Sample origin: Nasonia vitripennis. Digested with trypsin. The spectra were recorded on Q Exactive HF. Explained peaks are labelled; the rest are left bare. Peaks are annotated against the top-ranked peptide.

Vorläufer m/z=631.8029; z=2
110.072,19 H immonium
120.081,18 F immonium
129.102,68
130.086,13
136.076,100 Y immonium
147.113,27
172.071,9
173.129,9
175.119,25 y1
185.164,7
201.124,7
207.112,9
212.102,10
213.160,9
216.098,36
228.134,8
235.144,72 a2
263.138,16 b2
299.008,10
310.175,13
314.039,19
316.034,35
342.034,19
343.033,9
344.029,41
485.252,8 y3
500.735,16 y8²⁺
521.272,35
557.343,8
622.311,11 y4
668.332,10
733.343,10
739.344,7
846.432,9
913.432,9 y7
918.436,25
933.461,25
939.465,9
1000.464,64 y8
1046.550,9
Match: YVSGSFHYFR, probability 99%
Elemental formula: C61H79N15O15
Error: +2.6 ppm
Matched intensity: 41%
Cleavages seen: 5 of 9
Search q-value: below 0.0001